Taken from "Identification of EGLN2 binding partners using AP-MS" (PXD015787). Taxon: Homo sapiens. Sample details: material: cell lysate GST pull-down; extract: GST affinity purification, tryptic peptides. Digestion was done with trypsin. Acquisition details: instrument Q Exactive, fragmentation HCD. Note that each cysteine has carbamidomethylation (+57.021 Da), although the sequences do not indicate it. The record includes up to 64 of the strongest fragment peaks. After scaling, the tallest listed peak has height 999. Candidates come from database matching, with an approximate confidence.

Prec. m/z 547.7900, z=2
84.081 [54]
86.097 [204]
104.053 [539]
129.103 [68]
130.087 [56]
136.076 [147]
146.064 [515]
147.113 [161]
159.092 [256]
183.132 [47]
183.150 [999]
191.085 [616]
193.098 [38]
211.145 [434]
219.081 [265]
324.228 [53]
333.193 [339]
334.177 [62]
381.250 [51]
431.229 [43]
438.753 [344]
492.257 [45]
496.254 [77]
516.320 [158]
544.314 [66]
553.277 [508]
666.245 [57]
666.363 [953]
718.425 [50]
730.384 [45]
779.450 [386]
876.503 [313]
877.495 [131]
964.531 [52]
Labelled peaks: 147.113 (y1 +K) | 333.193 (y2 +W) | 496.254 (y3 +Y) | 553.277 (y4 +G) | 666.363 (y5 +L) | 779.450 (y6 +I) | 876.503 (y7 +P) | 438.753 (y7^2+) | 219.081 (b2 +MS) | 129.103 (y1-H2O) | 130.087 (y1-NH3) | 191.085 (a2) | 183.150 (int(PI-CO)) | 211.145 (int(PI)) | 324.228 (int(PIL)) | 334.177 (int(LGY)) | 381.250 (int(PILG)) | 544.314 (int(PILGY)) | 84.081 (imm. K-NH3) | 86.097 (imm. L/I) | 104.053 (imm. M) | 136.076 (imm. Y) | 159.092 (imm. W)
Candidates, best first:
- MSPILGYWK, probability 0.99
Molecular formula: C53H79N11O12S | Calculated monoisotopic mass: 1093.5630 Da | Precursor mass error: +2.2 ppm | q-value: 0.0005